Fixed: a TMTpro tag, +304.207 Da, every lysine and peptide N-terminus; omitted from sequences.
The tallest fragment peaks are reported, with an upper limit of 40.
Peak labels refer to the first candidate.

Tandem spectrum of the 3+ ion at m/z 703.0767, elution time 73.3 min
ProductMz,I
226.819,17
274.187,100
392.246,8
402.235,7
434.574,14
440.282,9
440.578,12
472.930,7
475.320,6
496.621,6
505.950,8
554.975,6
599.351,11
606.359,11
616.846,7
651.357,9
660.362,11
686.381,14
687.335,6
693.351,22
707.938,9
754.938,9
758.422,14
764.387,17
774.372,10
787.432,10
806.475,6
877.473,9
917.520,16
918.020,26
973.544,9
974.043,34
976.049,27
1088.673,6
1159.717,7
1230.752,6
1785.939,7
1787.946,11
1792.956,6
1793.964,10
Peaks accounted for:
* 274.187 = y2
* 599.351 = y5
* 1088.673 = y7
* 1159.717 = y8
* 1230.752 = y9
* 707.938 = y11²⁺
* 392.246 = b1
* 693.351 = b3
* 764.387 = b4
* 877.473 = b5
* 754.938 = b9²⁺
* 917.520 = b12²⁺
* 918.020 = b12²⁺ isotope
Ranking:
1) SWDALAAGKPLDVR - 0.99
Mods: only the fixed ones
Formula: C83[13C]14H157N21[15N]4O26
Mass error: +0.0 ppm
Share of listed intensity explained: 46%
Bonds covered: 8 of 13
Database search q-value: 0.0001
Protein match: DUF3108 domain-containing protein (Bd2103, Q6MLB1)
Protein's organism: Bdellovibrio bacteriovorus
Measured neutral mass: 2106.208 Da
Order not fixed by the main ion series: W2-D3, G8-K9, P10-D12, V13-R14

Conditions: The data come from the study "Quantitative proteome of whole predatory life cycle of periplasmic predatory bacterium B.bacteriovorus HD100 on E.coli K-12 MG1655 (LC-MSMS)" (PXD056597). The sample material stems from Bdellovibrio bacteriovorus HD100. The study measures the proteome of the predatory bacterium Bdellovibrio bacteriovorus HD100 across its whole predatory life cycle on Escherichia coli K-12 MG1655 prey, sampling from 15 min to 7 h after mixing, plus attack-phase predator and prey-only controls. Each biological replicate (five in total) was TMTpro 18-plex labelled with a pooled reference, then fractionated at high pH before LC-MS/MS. Protein cleavage by trypsin. MS instrument: Orbitrap Fusion Lumos.